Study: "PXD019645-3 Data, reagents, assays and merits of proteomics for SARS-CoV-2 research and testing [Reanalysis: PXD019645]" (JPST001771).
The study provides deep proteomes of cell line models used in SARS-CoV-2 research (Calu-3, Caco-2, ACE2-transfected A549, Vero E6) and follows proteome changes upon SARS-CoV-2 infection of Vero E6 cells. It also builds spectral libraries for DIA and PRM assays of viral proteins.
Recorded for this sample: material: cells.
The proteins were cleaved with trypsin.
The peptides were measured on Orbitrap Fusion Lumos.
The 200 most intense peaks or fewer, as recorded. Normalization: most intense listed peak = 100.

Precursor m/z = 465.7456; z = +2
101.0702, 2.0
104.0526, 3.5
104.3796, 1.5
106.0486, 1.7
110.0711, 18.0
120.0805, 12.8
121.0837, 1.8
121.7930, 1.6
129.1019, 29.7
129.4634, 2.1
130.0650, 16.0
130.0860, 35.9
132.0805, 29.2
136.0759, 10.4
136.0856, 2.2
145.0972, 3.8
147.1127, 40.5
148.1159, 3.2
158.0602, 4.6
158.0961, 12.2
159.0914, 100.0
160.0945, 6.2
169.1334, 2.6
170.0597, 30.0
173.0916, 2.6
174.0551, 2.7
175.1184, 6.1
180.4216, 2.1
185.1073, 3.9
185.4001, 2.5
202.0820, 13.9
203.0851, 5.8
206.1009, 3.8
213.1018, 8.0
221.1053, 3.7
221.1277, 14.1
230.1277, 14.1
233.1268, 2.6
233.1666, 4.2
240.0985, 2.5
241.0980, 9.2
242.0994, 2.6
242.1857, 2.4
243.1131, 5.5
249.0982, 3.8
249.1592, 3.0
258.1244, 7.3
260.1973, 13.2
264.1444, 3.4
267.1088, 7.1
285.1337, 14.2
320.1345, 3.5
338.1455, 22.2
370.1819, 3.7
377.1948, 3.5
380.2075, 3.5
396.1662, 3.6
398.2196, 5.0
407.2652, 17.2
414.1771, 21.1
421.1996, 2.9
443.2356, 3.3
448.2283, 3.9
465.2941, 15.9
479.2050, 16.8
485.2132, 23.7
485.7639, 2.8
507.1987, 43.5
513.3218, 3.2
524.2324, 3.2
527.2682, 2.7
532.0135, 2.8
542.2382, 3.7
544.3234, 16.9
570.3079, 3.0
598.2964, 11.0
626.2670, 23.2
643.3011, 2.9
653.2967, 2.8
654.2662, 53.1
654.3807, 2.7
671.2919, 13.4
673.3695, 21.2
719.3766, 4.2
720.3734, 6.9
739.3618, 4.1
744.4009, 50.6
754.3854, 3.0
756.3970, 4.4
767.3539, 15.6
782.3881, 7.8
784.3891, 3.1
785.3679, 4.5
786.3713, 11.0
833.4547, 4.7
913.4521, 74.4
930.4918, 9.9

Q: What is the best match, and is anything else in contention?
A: WAEHFIK, 0.99

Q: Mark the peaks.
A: 110.0711 = imm. H, 120.0805 = imm. F, 121.0837 = imm. F M+1, 129.1019 = y1-H2O, 130.0860 = y1-NH3, 147.1127 = y1, 148.1159 = y1 M+1, 159.0914 = imm. W, 160.0945 = imm. W M+1, 230.1277 = a2, 242.1857 = y2-H2O, 258.1244 = b2, 260.1973 = y2, 320.1345 = int AEH-H2O, 338.1455 = int AEH, 396.1662 = int EHF-H2O, 398.2196 = int HFI, 407.2652 = y3, 414.1771 = int EHF, 485.2132 = int AEHF, 524.2324 = b4, 544.3234 = y4, 643.3011 = a5, 671.2919 = b5, 673.3695 = y5, 744.4009 = y6, 784.3891 = b6

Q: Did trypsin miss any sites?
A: Missed sites: 0.

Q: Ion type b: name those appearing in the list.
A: b2, b4, b5 and b6.